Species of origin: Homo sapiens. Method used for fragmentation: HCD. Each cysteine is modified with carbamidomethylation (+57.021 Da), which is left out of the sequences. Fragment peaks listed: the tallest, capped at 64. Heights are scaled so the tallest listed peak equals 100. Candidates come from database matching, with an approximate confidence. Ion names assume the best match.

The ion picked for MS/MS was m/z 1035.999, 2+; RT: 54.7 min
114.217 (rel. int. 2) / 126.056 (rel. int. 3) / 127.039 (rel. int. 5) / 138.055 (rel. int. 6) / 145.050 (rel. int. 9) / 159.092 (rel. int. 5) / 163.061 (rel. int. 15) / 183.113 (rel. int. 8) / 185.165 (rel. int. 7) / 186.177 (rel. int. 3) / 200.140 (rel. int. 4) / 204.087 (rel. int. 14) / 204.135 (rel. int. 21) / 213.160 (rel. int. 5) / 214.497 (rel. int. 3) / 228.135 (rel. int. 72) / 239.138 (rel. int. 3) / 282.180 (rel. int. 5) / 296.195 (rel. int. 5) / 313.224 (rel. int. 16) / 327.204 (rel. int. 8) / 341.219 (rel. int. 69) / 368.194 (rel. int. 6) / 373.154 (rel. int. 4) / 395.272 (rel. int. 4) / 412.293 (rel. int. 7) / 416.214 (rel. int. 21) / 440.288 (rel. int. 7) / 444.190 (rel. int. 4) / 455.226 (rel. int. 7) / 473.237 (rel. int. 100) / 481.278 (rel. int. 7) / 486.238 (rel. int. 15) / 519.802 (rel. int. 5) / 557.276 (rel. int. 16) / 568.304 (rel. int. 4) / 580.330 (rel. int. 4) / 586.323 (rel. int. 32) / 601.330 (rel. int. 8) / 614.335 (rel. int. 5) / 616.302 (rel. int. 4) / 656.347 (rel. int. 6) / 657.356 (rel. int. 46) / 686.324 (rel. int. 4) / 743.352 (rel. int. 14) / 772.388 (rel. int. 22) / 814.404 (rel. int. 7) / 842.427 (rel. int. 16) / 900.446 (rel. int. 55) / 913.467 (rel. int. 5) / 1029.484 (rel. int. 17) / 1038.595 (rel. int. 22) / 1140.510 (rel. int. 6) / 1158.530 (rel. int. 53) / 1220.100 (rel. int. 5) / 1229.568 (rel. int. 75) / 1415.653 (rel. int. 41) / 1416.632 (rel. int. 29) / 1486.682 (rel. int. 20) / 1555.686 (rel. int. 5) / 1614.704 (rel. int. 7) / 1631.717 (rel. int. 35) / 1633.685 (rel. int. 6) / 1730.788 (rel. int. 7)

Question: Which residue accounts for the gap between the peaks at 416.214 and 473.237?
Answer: The gap equals 57.023 and corresponds to glycine (G), which has a residue mass of 57.021.

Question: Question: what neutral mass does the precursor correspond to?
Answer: The expression (m/z − 1.00728) × 2 evaluates to 2069.983 Da.

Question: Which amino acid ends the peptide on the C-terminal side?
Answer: That is lysine (K).

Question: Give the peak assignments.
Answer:
ion	m/z
y2	204.135
y4	416.214
y5	473.237
y6	586.323
y7	657.356
y8	772.388
y10	900.446
y11	1029.484
y12	1158.530
y13	1229.568
y14	1415.653
y15	1486.682
b6	656.347
b7	842.427
b8	913.467
y5-H2O	455.226
y6-H2O	568.304
y12-H2O	1140.510
int VL-CO	185.165
int VL	213.160
immonium W	159.092

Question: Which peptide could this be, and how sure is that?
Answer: [Acetyl]-AVLVCAWAEEGADALGPDGK
Match probability: 98%
Not ruled out: none in contention

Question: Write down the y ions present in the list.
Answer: y2, y4, y5, y6, y7, y8, y10, y11, y12, y13, y14 and y15.

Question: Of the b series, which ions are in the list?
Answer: b6, b7 and b8.